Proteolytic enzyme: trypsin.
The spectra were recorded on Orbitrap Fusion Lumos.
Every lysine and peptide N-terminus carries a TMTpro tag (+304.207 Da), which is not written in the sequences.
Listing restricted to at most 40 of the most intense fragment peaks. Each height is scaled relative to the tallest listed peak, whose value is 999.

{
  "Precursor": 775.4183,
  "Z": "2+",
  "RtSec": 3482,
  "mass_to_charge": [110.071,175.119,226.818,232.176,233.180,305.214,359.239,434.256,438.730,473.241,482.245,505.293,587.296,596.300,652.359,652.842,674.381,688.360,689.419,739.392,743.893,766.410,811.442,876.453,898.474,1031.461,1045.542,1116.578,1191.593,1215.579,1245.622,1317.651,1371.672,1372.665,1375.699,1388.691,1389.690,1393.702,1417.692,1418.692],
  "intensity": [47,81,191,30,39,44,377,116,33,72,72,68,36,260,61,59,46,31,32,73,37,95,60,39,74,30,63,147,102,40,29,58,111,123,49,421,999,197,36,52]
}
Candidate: EAFSHSLDLAR - firm, 99%
Elemental formula: C62[13C]7H109N17[15N]2O21 | Monoisotopic mass: 1548.8221 Da | Intensity explained: 45% | Precursor neutral mass: 1548.822 Da | Residues whose order the peaks leave open: L7-D8
Ions assigned: 110.071 -> H immonium | 175.119 -> y1 | 305.214 -> tag ion | 359.239 -> y3 | 434.256 -> b1 | 438.730 -> b5++ | 473.241 -> b6-H2O++ | 482.245 -> b6++ | 505.293 -> b2 | 587.296 -> b8-H2O++ | 596.300 -> b8++ | 652.359 -> b3 | 652.842 -> b9++ | 674.381 -> y6 | 688.360 -> b10++ | 739.392 -> b4 | 766.410 -> precursor-H2O++ | 811.442 -> y7 | 876.453 -> b5 | 898.474 -> y8 | 1045.542 -> y9 | 1116.578 -> y10 | 1191.593 -> b8